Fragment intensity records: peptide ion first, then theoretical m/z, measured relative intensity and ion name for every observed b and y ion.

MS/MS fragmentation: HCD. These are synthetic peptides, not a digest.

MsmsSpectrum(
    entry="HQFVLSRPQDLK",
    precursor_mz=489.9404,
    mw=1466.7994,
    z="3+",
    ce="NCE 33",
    MZ=[147.113,260.197,266.125,413.193,434.743,478.780,512.262,528.314,547.299,600.335,601.848,604.812,625.346,661.354,665.878,843.468,956.552,1055.621,1202.689],
    int=[0.620,1.000,0.630,0.160,0.030,0.050,0.110,0.060,0.060,0.070,0.190,0.980,0.030,0.070,0.130,0.150,0.210,0.110,0.020],
    label=["y_1+","y_2+","b_2+","b_3+","b_7++","y_8++","b_4+","y_9++","b_9++","y_5+","y_10++","b_10++","b_5+","b_11++","y_11++","y_7+","y_8+","y_9+","y_10+"]
)

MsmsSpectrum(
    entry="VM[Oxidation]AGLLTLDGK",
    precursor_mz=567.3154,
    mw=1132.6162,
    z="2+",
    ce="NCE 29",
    MZ=[147.113,204.134,247.111,318.148,319.161,375.170,432.245,488.254,517.781,533.293,601.338,646.377,759.461,816.483,887.520,1034.555],
    int=[0.020,0.140,0.440,0.110,0.110,0.050,0.070,0.040,0.190,0.190,0.020,0.230,0.090,0.340,1.000,0.080],
    label=["y_1+","y_2+","b_2+","b_3+","y_3+","b_4+","y_4+","b_5+","y_10++","y_5+","b_6+","y_6+","y_7+","y_8+","y_9+","y_10+"]
)

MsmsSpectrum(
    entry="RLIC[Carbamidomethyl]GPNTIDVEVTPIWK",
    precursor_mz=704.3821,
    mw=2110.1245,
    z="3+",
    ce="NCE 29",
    MZ=[147.113,333.192,383.277,406.216,456.740,543.329,570.795,600.329,620.329,644.377,684.851,743.445,784.920,811.424,872.488,889.977,912.472,921.477,971.556,1025.556,1086.583,1140.583,1199.667,1239.651],
    int=[0.318,0.273,0.318,0.045,0.818,0.818,0.136,0.273,0.091,0.455,0.091,0.455,0.409,0.273,0.636,0.091,0.591,0.091,0.227,0.182,1.000,0.364,0.091,0.045],
    label=["y_1+","y_2+","b_3+","b_7++","b_8++","y_4+","b_10++","b_5+","b_11++","y_5+","b_12++","y_6+","y_14++","b_7+","y_7+","b_16++","b_8+","y_16++","y_8+","b_9+","y_9+","b_10+","y_10+","b_11+"]
)

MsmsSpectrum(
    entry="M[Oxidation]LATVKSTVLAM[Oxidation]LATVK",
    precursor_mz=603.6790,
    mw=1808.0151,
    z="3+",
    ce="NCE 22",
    MZ=[147.113,246.181,261.127,332.164,339.696,347.229,375.215,418.266,424.731,431.757,433.212,474.265,481.291,530.807,531.350,532.280,566.326,575.331,639.378,639.843,678.385,688.913,696.385,731.904,739.437,747.407,749.423,774.955,782.428,831.497,848.455,862.507,947.523,961.575,1060.607],
    int=[0.154,0.046,0.477,0.231,0.046,0.215,0.169,0.138,0.092,0.431,0.046,0.231,0.077,0.215,0.092,0.062,0.169,0.092,0.077,0.200,0.308,0.092,0.123,0.123,0.431,0.046,0.631,1.000,0.062,0.108,0.108,0.354,0.200,0.062,0.046],
    label=["y_1+","y_2+","b_2+","b_3+","y_6++","y_3+","y_7++","y_4+","b_8++","y_8++","b_4+","b_9++","y_9++","b_10++","y_5+","b_5+","b_11++","y_11++","y_12++","b_12++","y_6+","y_13++","b_13++","b_14++","y_14++","b_7+","y_7+","y_15++","b_15++","y_16++","b_8+","y_8+","b_9+","y_9+","b_10+"]
)

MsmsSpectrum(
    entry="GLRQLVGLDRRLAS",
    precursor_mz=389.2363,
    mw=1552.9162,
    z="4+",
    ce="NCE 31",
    MZ=[171.113,284.682,301.690,327.214,359.204,415.746,444.257,446.272,455.272,461.944,493.791,550.333,568.357],
    int=[0.020,0.020,0.100,0.060,0.050,0.040,1.000,0.040,0.120,0.070,0.220,0.010,0.170],
    label=["b_2+","b_5++","y_5++","b_3+","y_6++","y_7++","y_8++","y_4+","b_4+","y_12+++","y_9++","y_10++","b_5+"]
)

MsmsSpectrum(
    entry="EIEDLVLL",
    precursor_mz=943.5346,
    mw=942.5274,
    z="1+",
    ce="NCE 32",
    MZ=[243.134,245.186,372.177,487.203,600.288,699.356,812.440],
    int=[0.330,0.040,0.110,1.000,0.560,0.330,0.050],
    label=["b_2+","y_2+","b_3+","b_4+","b_5+","b_6+","b_7+"]
)